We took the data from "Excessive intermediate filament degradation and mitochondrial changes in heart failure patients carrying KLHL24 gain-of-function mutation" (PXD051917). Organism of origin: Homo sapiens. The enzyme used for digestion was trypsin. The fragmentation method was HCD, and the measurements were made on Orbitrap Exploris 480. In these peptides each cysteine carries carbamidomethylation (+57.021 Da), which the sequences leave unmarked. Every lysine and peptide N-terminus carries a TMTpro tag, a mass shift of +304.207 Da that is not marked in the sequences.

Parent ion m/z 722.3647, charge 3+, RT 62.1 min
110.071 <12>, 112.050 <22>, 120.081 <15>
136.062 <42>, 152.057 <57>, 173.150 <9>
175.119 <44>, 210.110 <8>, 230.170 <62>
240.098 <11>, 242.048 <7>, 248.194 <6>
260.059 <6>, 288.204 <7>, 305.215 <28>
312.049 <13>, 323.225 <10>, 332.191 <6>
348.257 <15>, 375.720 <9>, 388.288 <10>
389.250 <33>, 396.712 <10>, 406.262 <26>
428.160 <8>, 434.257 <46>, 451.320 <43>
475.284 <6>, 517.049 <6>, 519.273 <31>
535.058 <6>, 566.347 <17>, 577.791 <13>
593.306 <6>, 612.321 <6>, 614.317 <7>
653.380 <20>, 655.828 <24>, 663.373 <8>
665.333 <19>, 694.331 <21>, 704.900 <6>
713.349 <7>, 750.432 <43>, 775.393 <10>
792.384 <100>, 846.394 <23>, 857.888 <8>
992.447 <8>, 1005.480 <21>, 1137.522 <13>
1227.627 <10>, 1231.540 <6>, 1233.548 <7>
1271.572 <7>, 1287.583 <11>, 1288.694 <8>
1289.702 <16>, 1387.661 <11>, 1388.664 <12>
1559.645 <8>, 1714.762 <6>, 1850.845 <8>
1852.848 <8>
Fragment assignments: y1 +K (451.32) | y2 +D (566.35) | y3 +S (653.38) | y4 +P (750.43) | y4^2 (375.72) | b3 +SRD (663.37) | b3^2 (332.19) | b4^2 +E (396.71) | b7^2 +FTN (577.79) | b12 (1714.76) | b12^2 (857.89) | b4-NH3 (775.39) | F immonium (120.08) | whole tag (305.22)
Assignment: SRDEFTNTCPSDK - 99%
PTMs: only the fixed ones
Chemical formula: C78[13C]14H147N21[15N]4O32S
Calculated mass: 2164.0716 Da
Precursor mass error: +0.3 ppm
Intensity explained: 21%
Cleavages seen: 7 of 12
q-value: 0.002
Source protein: Chloride intracellular channel protein 4 (CLIC4, Q9Y696)
Protein's organism: Homo sapiens